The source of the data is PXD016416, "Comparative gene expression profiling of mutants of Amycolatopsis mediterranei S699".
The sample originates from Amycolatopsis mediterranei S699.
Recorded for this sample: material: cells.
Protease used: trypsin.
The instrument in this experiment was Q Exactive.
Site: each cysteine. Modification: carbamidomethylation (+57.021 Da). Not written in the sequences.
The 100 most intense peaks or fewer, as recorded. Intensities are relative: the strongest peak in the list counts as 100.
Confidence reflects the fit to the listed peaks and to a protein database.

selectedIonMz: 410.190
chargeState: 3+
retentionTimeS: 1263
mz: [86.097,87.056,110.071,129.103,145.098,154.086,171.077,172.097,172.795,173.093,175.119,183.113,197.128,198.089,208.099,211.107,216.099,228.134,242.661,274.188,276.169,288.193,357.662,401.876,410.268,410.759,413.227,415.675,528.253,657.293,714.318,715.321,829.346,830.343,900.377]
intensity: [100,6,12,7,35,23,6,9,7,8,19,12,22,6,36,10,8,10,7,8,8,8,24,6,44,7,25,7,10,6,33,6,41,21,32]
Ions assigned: 175.119 -> y1, 276.169 -> y2, 413.227 -> y3, 528.253 -> y4, 657.293 -> y5, 714.318 -> y6, 357.662 -> y6(2+), 829.346 -> y7, 900.377 -> y8, 228.134 -> b2, 211.107 -> b2-NH3, 145.098 -> TA-CO internal, 173.093 -> TA internal, 198.089 -> NT-H2O internal, 216.099 -> NT internal, 86.097 -> L/I immonium, 87.056 -> N immonium, 110.071 -> H immonium, 715.321 -> y6 M+1, 830.343 -> y7 M+1
Likeliest peptide: LNTADGEDHTR
Probability: 99%
Modifications: none
Molecular formula: C48H77N17O21
Calculated monoisotopic mass: 1227.5480 Da
Share of listed intensity explained: 67%
Backbone bonds with an ion: 9 of 10
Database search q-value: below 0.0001
From protein: Cytochrome P450 (RAM_03315, A0A9R0NR81)
Species: Amycolatopsis mediterranei